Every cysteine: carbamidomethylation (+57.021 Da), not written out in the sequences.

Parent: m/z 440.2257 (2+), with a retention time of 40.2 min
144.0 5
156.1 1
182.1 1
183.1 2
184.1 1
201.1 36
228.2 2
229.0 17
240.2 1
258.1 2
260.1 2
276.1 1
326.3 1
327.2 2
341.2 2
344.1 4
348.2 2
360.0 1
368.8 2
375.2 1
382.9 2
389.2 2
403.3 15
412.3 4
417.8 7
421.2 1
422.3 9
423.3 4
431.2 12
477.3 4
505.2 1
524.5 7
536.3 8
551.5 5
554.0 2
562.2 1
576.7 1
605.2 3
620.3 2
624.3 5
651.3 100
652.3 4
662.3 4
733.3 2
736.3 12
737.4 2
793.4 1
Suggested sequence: DIDFELK, confident, 99%
Calculated mass: 878.4385 Da
Mass error: -1.9 ppm
Intensity explained: 59%
Organism: Bacillus subtilis
Neutral mass: 878.437 Da
Residues whose order the peaks leave open: D1-I2, F4-K7
Peak labels:
y4 536.3
y5 651.3
b2 229.0
b3 344.1
a2 201.1
precursor-H2O++ 431.2
y5 13C 652.3

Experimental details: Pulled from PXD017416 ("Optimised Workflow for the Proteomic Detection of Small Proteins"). Derived from Bacillus subtilis subsp. subtilis str. 168. The digestion used trypsin. The method of fragmentation was CID. Fragment masses are of low resolution, good to about 0.5 m/z.